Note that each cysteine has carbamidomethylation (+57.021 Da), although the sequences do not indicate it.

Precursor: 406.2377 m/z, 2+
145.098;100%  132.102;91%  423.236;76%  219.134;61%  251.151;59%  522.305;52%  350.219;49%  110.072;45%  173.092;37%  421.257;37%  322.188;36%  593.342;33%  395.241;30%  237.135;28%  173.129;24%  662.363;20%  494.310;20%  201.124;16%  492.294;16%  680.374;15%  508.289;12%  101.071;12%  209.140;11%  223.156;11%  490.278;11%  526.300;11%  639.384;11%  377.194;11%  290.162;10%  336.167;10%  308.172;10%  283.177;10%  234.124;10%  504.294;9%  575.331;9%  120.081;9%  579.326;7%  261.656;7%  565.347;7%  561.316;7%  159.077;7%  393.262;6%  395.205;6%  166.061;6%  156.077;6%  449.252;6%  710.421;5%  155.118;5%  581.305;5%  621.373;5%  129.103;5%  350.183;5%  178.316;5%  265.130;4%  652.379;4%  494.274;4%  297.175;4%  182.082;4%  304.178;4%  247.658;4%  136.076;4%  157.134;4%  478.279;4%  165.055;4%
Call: TALHVASL (99%)
PTMs: none; Elemental formula: C36H62N10O11; Calculated mass: 810.4600 Da; Error: +1.1 ppm; Matched intensity: 81%; Source protein: Aldehyde dehydrogenase 1A1 (ALDH1A1, P00352); Residues whose order the peaks leave open: none
Fragment matches: 145.10 [a2], 132.10 [y1], 423.24 [b4], 219.13 [y2], 251.15 [internal LH], 522.31 [b5], 350.22 [internal LHV], 110.07 [imm. H], 173.09 [b2], 421.26 [internal ALHV], 322.19 [internal ALH], 593.34 [b6], 395.24 [a4], 237.14 [internal HV], 662.36 [b7-H2O], 494.31 [a5], 201.12 [y2-H2O], 680.37 [b7], 508.29 [y5-H2O], 209.14 [internal HV-CO], 223.16 [internal LH-CO], 526.30 [y5], 639.38 [y6], 308.17 [internal HVA], 504.29 [b5-H2O], 575.33 [b6-H2O], 261.66 [b5^2], 565.35 [a6], 159.08 [internal AS], 395.21 [internal HVAS], 710.42 [y7], 621.37 [y6-H2O], 652.38 [a7], 297.18 [b6^2]

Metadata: Organism(s): Homo sapiens. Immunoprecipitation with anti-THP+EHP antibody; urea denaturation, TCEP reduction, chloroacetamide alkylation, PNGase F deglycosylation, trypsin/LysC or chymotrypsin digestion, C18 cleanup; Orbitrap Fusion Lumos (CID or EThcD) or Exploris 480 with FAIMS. Sample details: method: Orbitrap Fusion Lumos, chymotrypsin digest, EThcD. Digest: chymotrypsin. These are HCD spectra.